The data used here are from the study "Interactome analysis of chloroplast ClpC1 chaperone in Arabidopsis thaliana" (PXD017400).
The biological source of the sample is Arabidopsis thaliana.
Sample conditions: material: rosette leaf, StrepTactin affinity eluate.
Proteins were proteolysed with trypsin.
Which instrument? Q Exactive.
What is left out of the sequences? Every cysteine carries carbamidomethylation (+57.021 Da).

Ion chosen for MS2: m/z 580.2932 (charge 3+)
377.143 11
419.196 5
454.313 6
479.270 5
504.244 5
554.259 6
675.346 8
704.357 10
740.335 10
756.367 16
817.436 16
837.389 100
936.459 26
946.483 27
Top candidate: NIFNDAKVPWSEYR
Probability: 0.90
Mass error: +5.9 ppm | Intensity explained: 69% | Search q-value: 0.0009 | Precursor neutral mass: 1737.858 Da | Order not fixed by the main ion series: N1-I2, F3-K7, S11-R14
Interpreted peaks: 377.143 int. FND, 419.196 y6^2, 554.259 y4, 740.335 y5, 756.367 y12^2, 837.389 y6, 936.459 y7